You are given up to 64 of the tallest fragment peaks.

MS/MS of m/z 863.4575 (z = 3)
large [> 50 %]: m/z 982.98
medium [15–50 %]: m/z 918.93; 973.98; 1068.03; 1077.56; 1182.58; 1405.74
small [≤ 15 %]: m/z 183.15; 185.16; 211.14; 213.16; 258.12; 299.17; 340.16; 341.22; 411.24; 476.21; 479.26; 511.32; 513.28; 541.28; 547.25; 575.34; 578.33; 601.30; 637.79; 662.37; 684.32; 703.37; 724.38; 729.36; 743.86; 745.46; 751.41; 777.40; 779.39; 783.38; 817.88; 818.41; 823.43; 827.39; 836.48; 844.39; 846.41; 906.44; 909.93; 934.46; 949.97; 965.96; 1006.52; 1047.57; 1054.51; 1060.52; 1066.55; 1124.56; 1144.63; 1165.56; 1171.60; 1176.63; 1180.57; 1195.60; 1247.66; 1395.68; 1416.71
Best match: LVQIGIPGGGAVMNVPLQDLVFGQK, carrying a calcium ion in place of two protons (+37.947 Da) at an undetermined site, 40%
Precursor neutral mass: 2587.351 Da
Peak labels: 982.98 -> y19(2+), 973.98 -> y19-H2O(2+), 1182.58 -> y10, 1068.03 -> y21(2+), 1176.63 -> b13-NH3, 1124.56 -> y22(2+), 341.22 -> b3, 1395.68 -> y12, 934.46 -> y18(2+), 479.26 -> y4, 1165.56 -> y10-NH3, 211.14 -> internal-IP, 511.32 -> b5, 185.16 -> a2, 299.17 -> internal-QIG, 844.39 -> y7, 578.33 -> y5, 213.16 -> b2, 183.15 -> internal-IP-CO, 340.16 -> internal-PGGGA

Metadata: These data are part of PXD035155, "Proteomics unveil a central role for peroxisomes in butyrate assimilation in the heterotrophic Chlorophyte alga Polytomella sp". Sampled organism(s): Polytomella sp. SAG 198.80. Digestion of the proteins employed trypsin. What were the spectra measured on? Q Exactive HF.